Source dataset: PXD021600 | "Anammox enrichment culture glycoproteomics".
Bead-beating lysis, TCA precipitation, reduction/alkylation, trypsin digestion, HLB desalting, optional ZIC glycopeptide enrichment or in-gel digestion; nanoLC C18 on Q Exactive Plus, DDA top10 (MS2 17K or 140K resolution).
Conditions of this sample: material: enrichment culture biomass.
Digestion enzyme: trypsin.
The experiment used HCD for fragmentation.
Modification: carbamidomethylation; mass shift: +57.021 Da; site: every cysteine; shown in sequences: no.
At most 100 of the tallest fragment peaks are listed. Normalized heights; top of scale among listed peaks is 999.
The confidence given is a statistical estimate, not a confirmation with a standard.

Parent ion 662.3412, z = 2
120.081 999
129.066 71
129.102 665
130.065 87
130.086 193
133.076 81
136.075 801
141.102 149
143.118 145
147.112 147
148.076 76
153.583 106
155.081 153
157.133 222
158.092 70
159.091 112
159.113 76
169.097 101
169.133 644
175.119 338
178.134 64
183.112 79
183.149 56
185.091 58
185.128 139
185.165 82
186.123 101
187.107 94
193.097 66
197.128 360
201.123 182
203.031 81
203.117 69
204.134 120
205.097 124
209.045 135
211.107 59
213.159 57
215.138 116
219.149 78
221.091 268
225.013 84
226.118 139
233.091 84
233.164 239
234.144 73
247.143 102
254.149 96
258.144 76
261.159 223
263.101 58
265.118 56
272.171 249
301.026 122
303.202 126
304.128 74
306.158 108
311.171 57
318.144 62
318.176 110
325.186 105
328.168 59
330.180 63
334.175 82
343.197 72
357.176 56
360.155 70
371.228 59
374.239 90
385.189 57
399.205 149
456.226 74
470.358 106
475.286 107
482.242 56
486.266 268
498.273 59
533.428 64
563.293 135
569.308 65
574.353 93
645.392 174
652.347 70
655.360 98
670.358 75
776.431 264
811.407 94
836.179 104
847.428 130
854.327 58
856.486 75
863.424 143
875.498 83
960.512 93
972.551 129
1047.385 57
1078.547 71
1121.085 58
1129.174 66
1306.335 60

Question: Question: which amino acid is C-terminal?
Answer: Lysine, written K.

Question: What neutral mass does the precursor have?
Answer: 1322.668 Da, which is the difference m/z − 1.00728 multiplied by 2.

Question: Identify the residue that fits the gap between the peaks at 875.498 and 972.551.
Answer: The spacing of 97.053 matches proline (P), whose residue mass is 97.053.

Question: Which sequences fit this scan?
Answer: YGMPVMAVTAVGK (very strong)

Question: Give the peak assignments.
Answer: 129.102 y1-H2O | 130.086 y1-NH3 | 136.075 imm. Y | 147.112 y1 | 186.123 y2-H2O | 187.107 y2-NH3 | 193.097 a2 | 204.134 y2 | 221.091 b2 | 303.202 y3 | 328.168 internal MPV | 343.197 internal AVTA | 371.228 internal VTAV | 374.239 y4 | 385.189 internal GMPV | 399.205 internal PVMA | 475.286 y5 | 498.273 internal PVMAV | 574.353 y6 | 645.392 y7 | 776.431 y8 | 875.498 y9 | 972.551 y10

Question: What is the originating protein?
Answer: 3-hydroxy-5-phosphonooxypentane-2,4-dione thiolase (fba, Q1Q2R8, Kuenenia stuttgartiensis), residues 135 to 147.

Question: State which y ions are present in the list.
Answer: y1, y2, y3, y4, y5, y6, y7, y8, y9 and y10.